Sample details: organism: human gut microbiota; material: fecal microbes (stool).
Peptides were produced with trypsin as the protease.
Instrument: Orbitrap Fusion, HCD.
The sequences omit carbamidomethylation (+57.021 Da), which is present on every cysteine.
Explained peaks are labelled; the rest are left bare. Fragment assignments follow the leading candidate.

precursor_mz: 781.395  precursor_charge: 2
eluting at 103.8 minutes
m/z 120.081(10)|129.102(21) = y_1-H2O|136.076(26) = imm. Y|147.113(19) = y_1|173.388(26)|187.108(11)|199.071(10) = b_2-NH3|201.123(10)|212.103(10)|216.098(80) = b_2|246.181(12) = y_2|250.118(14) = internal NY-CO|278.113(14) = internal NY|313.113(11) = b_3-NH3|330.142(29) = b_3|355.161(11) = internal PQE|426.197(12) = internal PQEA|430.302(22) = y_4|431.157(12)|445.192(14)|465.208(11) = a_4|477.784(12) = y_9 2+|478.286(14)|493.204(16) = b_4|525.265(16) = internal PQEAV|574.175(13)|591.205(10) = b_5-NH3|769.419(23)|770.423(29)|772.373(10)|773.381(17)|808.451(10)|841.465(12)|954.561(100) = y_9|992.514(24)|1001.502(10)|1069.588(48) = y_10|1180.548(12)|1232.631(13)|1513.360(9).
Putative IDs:
  TNNYDPQEAVALVK, probability 0.99
Modifications: none; Formula: C68H108N18O24; Share of listed intensity explained: 63%; Bonds covered: 7 of 13; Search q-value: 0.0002; Measured neutral mass: 1560.775 Da; Residues whose order the peaks leave open: T1-N2, P6-V10, A11-L12